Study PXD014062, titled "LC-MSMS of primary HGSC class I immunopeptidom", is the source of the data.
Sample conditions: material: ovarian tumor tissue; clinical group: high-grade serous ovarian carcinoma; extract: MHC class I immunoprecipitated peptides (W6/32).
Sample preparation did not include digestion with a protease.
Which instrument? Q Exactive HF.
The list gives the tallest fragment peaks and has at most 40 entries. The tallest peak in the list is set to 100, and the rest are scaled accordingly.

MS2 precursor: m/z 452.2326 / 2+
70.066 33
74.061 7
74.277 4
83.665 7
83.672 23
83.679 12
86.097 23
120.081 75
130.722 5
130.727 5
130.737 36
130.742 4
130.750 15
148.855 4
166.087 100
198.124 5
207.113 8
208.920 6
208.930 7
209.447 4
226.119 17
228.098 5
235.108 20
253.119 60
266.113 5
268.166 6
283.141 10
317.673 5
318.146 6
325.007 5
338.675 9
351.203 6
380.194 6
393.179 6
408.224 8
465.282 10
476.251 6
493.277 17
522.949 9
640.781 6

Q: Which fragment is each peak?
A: 166.09 (y1) | 253.12 (y2) | 226.12 (b2) | 283.14 (b3) | 380.19 (b4) | 493.28 (b5) | 235.11 (y2-H2O) | 393.18 (y4-H2O) | 266.11 (b3-NH3) | 476.25 (b5-NH3) | 198.12 (a2) | 465.28 (a5) | 268.17 (int. GPL) | 70.07 (imm(P)) | 74.06 (imm(T)) | 86.10 (imm(L/I)) | 120.08 (imm(F))

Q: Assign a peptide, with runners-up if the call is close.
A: PQGPLGTSF, confident

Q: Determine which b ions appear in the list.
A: b2, b3, b4 and b5.

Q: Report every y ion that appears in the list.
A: y1 and y2.